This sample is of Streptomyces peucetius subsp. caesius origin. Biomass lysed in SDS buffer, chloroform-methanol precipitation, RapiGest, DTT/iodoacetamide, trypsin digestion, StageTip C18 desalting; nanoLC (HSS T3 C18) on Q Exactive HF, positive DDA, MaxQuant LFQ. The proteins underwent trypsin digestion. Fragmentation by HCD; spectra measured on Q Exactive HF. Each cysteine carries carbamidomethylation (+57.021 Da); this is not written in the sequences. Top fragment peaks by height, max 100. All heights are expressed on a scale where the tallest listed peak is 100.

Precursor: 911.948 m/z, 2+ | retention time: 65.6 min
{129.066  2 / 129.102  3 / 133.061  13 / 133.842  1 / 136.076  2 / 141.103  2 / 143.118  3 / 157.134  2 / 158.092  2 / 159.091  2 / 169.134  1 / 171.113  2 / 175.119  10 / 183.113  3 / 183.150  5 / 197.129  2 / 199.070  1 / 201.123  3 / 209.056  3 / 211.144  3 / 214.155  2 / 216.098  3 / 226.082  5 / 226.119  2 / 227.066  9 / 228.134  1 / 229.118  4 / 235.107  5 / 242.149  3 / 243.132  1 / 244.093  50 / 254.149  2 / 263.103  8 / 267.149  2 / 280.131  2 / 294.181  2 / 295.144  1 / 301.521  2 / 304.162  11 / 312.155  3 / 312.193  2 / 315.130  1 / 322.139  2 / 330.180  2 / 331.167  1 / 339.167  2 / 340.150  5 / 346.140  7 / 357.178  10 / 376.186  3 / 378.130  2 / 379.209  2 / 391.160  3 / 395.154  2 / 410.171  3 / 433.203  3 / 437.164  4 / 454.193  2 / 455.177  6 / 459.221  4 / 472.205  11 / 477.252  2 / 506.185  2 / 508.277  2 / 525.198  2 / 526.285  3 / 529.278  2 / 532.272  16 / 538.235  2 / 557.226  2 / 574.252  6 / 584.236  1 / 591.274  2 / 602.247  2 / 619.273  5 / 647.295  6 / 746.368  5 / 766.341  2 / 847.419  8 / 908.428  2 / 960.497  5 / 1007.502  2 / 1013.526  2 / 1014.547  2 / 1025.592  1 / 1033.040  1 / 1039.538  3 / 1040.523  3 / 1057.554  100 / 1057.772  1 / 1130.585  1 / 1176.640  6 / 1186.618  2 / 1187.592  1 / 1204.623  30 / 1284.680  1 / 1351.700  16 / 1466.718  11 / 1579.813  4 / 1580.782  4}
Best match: DQLDFFPLTVDVEER
Assignment confidence: moderate, 75%
Alternatives: ENLDFFPLTVDVEER - very low, 15%
Observed mass: 1821.881 Da
Ions assigned for the leading candidate: [(158.092, "y1-NH3"), (175.119, "y1"), (183.113, "internal-TV-H2O"), (183.150, "internal-PL-CO"), (201.123, "internal-TV"), (211.144, "internal-PL"), (214.155, "internal-QL-CO"), (216.098, "a2"), (226.082, "b2-H2O"), (227.066, "b2-NH3"), (229.118, "internal-LD"), (235.107, "internal-DF-CO"), (242.149, "internal-QL"), (244.093, "b2"), (263.103, "internal-DF"), (267.149, "internal-FF-CO"), (294.181, "internal-PLT-H2O"), (295.144, "internal-FF"), (304.162, "y2"), (312.193, "internal-PLT"), (339.167, "b3-H2O"), (340.150, "b3-NH3"), (357.178, "b3"), (376.186, "internal-LDF"), (410.171, "internal-DFF"), (433.203, "y3"), (454.193, "b4-H2O"), (455.177, "b4-NH3"), (472.205, "b4"), (526.285, "internal-PLTVD"), (529.278, "y9++"), (532.272, "y4"), (591.274, "a5"), (602.247, "b5-NH3"), (619.273, "b5"), (647.295, "y5"), (746.368, "y6"), (766.341, "b6"), (847.419, "y7"), (960.497, "y8"), (1039.538, "y9-H2O"), (1040.523, "y9-NH3"), (1057.554, "y9"), (1186.618, "y10-H2O"), (1187.592, "y10-NH3"), (1204.623, "y10"), (1351.700, "y11"), (1466.718, "y12"), (1579.813, "y13")]